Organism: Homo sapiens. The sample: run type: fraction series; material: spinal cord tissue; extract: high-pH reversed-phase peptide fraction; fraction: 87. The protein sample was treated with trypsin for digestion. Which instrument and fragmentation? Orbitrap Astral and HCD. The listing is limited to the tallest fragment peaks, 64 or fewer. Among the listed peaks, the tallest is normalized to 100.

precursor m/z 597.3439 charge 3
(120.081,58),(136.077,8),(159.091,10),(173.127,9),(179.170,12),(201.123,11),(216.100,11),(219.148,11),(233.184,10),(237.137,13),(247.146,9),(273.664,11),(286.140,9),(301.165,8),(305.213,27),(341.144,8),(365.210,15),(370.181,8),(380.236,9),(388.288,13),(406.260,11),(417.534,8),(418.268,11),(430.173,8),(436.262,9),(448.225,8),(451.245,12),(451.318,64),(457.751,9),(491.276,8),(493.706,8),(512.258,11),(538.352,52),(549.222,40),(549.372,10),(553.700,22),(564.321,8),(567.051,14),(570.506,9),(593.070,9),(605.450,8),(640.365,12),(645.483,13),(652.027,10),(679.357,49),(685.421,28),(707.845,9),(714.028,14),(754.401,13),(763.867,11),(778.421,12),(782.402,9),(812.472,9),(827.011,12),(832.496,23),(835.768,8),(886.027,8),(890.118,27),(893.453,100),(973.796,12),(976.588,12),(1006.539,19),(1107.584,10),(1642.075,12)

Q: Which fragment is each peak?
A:
120.081	imm(F)
305.213	whole tag
406.260	b1
451.318	y1
538.352	y2
679.357	b4
685.421	y3
778.421	b5
893.453	b6
1006.539	b7

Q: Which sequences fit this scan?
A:
#1 (+304.21)-TGTDVDIVFSK(+304.21) (prob. 0.99)

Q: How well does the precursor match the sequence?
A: The error is -1.1 ppm relative to the theoretical m/z of 597.3446.

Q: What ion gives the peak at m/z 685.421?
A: The peak at m/z 685.421 is the ion y3, which here means the last 3 residues (FSK), charge 1+.

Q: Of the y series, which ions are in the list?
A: y1, y2 and y3.

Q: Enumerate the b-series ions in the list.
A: b1, b4, b5, b6 and b7.